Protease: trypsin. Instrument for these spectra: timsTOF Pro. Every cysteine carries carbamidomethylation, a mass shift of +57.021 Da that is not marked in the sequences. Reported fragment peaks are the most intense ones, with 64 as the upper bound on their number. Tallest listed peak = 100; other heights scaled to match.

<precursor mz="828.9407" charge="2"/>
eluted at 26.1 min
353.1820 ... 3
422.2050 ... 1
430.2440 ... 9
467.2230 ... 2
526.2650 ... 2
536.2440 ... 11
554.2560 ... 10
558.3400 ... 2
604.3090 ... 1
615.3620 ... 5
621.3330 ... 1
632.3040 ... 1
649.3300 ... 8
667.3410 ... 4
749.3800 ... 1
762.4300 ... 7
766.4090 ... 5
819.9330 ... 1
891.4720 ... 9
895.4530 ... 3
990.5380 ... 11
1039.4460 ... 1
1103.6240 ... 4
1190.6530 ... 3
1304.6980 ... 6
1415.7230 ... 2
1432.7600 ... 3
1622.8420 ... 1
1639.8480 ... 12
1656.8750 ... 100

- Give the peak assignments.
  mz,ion
353.18,b3
430.24,y3
467.22,b4
526.27,a5
536.24,b5-H2O
554.26,b5
558.34,y4
615.36,y5
649.33,b6-H2O
667.34,b6
749.38,b7-NH3
762.43,y6
766.41,b7
819.93,prec-H2O²⁺
891.47,y7
895.45,b8
990.54,y8
1103.62,y9
1190.65,y10
1304.70,y11
1415.72,y12-NH3
1432.76,y12
1656.88,prec

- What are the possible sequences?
  (-17.03)-QLQNSLVEFGKPWK
Conf.: 0.99
Also possible: n/a

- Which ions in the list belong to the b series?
  b3, b4, b5, b6, b7 and b8.

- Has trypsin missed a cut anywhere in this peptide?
  None present.